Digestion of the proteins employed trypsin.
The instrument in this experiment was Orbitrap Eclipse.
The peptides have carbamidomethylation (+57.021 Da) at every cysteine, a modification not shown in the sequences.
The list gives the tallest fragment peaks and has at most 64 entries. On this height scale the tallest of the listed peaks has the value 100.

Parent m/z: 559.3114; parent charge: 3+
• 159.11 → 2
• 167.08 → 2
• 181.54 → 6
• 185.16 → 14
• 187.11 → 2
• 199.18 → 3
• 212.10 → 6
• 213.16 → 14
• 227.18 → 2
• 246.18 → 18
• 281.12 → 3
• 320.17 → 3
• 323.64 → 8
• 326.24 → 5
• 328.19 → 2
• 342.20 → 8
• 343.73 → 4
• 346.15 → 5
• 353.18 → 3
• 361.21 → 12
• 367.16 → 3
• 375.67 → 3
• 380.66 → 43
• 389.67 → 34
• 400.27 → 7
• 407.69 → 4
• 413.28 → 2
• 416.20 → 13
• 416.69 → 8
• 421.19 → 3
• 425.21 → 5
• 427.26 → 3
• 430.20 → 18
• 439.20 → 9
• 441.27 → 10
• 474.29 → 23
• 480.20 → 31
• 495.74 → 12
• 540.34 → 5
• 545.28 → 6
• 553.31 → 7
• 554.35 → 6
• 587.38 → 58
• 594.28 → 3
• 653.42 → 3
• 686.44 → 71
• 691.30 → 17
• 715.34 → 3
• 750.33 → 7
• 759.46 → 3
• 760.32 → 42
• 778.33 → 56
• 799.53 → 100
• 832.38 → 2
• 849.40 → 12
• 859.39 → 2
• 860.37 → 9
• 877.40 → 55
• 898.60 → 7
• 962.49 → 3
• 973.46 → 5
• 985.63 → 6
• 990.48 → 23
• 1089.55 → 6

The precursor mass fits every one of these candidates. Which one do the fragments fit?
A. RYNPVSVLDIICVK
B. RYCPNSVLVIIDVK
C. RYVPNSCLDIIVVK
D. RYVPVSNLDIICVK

B - RYCPNSVLVIIDVK. b and y ions matched: 2 for A, 22 for B, 10 for C and 2 for D.

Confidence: 99%
Peak assignments: y2 (246.18) | y3 (361.21) | y4 (474.29) | y5 (587.38) | y6 (686.44) | y6 2+ (343.73) | y7 (799.53) | y7 2+ (400.27) | y8 (898.60) | y9 (985.63) | b2 (320.17) | b3 (480.20) | b5 (691.30) | b5 2+ (346.15) | b6 (778.33) | b6 2+ (389.67) | b7 (877.40) | b7 2+ (439.20) | b8 (990.48) | b8 2+ (495.74) | b9 (1089.55) | b9 2+ (545.28) | b6-H2O (760.32) | b6-H2O 2+ (380.66) | b7-H2O (859.39) | b7-NH3 (860.37) | b7-H2O 2+ (430.20) | b8-NH3 (973.46) | a6 (750.33) | a7 (849.40) | a8 (962.49) | p-H2O 3+ (553.31) | int SV-CO (159.11) | int VL-CO (185.16) | int SV (187.11) | int II-CO (199.18) | int PN (212.10) | int VL (213.16) | int II (227.18) | int LVI (326.24) | int IDV (328.19) | int IID (342.20) | int VIID (441.27)